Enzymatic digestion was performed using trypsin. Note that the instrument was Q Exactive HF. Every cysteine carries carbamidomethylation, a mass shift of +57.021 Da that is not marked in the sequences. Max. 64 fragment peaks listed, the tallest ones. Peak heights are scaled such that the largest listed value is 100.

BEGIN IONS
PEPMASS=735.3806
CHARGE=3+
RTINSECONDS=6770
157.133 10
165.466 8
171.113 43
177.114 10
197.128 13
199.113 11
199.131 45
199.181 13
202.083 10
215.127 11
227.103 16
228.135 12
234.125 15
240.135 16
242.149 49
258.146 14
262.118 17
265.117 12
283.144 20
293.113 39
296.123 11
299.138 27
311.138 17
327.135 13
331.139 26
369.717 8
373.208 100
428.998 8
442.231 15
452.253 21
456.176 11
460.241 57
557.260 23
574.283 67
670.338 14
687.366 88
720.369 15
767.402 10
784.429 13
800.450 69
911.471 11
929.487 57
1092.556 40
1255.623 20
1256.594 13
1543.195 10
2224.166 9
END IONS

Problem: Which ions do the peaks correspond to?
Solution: 373.208 is y3 | 687.366 is y6 | 800.450 is y7 | 574.283 is y5 | 460.241 is y4 | 929.487 is y8 | 242.149 is b3 | 171.113 is b2 | 1092.556 is y9 | 293.113 is YE internal | 299.138 is YY-CO internal | 557.260 is y5-NH3 | 452.253 is b5-NH3 | 1255.623 is y10 | 283.144 is FY-CO internal | 311.138 is FY internal | 262.118 is NF internal | 227.103 is PE internal | 442.231 is y4-H2O | 234.125 is NF-CO internal | 258.146 is y2-H2O | 670.338 is y6-NH3 | 784.429 is b8-H2O | 327.135 is YY internal | 265.117 is YE-CO internal | 228.135 is LN internal | 456.176 is YYE internal | 202.083 is NS internal

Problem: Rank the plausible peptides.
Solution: GLALNFSVFYYEILNSPEK (99%)

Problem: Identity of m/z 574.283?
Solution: You are looking at y5 at m/z 574.283, which corresponds to the last 5 residues (NSPEK), charge 1+.

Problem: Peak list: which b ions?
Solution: b2 and b3.